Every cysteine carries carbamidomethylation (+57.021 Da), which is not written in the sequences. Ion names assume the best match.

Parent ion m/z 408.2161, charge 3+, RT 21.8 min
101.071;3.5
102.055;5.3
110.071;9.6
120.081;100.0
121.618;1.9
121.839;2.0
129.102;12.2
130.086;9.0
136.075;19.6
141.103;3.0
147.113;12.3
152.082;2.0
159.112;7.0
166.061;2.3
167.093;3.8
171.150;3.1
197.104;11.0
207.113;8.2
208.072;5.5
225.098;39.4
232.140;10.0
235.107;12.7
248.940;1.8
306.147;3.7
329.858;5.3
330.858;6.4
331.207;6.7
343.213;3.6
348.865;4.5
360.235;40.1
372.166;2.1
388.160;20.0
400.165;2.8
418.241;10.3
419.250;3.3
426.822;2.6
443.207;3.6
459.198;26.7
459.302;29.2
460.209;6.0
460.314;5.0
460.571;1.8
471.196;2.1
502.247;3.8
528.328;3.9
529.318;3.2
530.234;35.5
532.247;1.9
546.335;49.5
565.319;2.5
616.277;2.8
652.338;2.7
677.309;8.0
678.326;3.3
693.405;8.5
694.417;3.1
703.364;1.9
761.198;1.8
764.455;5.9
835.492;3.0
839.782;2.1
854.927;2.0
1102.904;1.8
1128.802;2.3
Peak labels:
H immonium: 110.071
F immonium: 120.081
y1-H2O: 129.102
y1-NH3: 130.086
Y immonium: 136.075
y1: 147.113
a2: 197.104
int YA-CO: 207.113
b2: 225.098
int YA: 235.107
y3-NH3: 343.213
y3: 360.235
int HYA: 372.166
b3: 388.160
y8++: 418.241
b4: 459.198
y4: 459.302
y5-H2O: 528.328
b5: 530.234
y5: 546.335
b6: 677.309
y6: 693.405
Best match: SHYAAFSVGRK - 99%
Elemental formula: C55H83N17O15
Mass error: +0.8 ppm
Matched intensity: 76%
Taxon: Homo sapiens

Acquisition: The analysed material came from Homo sapiens. Proteolysis: trypsin. For these spectra the fragmentation method was HCD.